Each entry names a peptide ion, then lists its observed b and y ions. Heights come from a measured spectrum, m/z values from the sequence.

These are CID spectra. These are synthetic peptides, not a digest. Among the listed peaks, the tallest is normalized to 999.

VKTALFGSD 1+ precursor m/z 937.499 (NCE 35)
329.218|30 (b3);
400.255|20 (b4);
425.167|110 (y4);
513.340|260 (b5);
538.251|100 (y5);
609.288|30 (y6);
660.408|779 (b6);
710.336|140 (y7);
717.429|320 (b7);
804.461|999 (b8);
838.430|120 (y8)

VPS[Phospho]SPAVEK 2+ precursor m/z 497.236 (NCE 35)
147.113|10 (y1);
197.128|20 (b2);
276.155|10 (y2);
399.176|40 (y7^2);
447.702|999 (y8^2);
543.314|10 (y5);
630.346|10 (y6);
718.317|10 (b7);
797.344|30 (y7);
847.360|10 (b8)

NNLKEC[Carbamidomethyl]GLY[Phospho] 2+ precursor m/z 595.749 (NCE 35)
229.093|290 (b2);
262.048|360 (y1);
342.177|509 (b3);
375.132|190 (y2);
408.687|30 (b7^2);
425.164|10 (y6^2);
432.153|270 (y3);
465.229|350 (b8^2);
470.272|50 (b4);
481.706|30 (y7^2);
538.728|210 (y8^2);
721.226|180 (y5);
759.345|210 (b6);
816.367|180 (b7);
849.321|999 (y6);
929.451|579 (b8);
962.405|649 (y7)

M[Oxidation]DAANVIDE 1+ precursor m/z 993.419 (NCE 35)
334.107|30 (b3);
376.171|40 (y3);
405.144|50 (b4);
475.240|10 (y4);
519.187|120 (b5);
589.283|110 (y5);
618.255|819 (b6);
660.320|80 (y6);
731.339|999 (b7);
846.366|779 (b8)

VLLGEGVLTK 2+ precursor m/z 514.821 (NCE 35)
248.160|159 (y2);
361.245|216 (y3);
383.265|329 (b4);
460.313|79 (y4);
517.334|57 (y5);
569.329|57 (b6);
646.377|999 (y6);
668.398|136 (b7);
781.482|159 (b8);
882.529|91 (b9)